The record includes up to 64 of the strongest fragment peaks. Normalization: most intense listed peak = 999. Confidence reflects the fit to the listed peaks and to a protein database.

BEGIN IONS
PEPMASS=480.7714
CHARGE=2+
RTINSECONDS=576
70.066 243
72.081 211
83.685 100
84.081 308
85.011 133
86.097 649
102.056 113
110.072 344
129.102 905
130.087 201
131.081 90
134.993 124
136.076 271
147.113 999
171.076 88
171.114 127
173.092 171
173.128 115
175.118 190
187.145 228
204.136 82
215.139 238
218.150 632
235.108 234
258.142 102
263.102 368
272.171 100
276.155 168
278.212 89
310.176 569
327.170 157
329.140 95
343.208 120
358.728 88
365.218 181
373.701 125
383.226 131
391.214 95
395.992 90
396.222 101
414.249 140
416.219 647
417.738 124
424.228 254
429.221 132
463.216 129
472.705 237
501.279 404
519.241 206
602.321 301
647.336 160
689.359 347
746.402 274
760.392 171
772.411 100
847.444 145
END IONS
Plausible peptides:
#1 LTVKNEEK (confident)
Elemental formula: C41H73N11O15 | Backbone bonds with an ion: 6 of 7 | Neutral mass: 959.528 Da | Residues the ladder does not order: N5-E6
Peak annotations:
- imm(V), 72.081
- imm(K-NH3), 84.081
- imm(L/I), 86.097
- imm(E), 102.056
- y1-H2O, 129.102
- y1-NH3, 130.087
- y1, 147.113
- a2, 187.145
- b2, 215.139
- y2-H2O, 258.142
- y2, 276.155
- y6++, 373.701
- y7++, 424.228
- y4, 519.241
- y5, 647.336
- y6, 746.402
- y7, 847.444

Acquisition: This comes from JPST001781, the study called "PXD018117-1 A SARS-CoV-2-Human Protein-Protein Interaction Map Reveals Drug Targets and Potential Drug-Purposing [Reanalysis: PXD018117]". The enzyme used for digestion was trypsin. The peptides were measured on Q Exactive Plus.